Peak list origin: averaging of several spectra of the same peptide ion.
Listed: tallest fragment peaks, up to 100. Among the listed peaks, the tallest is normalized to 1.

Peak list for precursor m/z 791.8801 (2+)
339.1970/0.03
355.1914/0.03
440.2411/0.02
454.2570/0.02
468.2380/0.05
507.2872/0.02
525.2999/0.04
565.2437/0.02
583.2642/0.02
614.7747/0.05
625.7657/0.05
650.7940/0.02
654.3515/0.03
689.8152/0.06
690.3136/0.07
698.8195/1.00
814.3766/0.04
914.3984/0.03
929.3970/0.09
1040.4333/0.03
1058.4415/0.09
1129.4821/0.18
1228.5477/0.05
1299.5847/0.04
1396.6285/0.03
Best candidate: SVPAVAEDC[Carbamidomethyl]EQLHK (very strong, 99%)
Modifications: carbamidomethylation on C9
Share of listed intensity explained: 94%
Matched peaks:
- y6, 814.3766
- y9, 1129.4821
- y9²⁺, 565.2437
- y10, 1228.5477
- y10²⁺, 614.7747
- y12, 1396.6285
- y12²⁺, 698.8195
- b4, 355.1914
- b5, 454.2570
- b6, 525.2999
- b7, 654.3515
- b9, 929.3970
- b10, 1058.4415
- b12, 1299.5847
- y12-H2O²⁺, 689.8152
- y12-NH3²⁺, 690.3136
- b6-H2O, 507.2872
- b10-H2O, 1040.4333
- int PAVA, 339.1970
- int PAVAE, 468.2380
- int PAVAED, 583.2642

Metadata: Taxonomy: Zea mays. Precursors were fragmented using CID.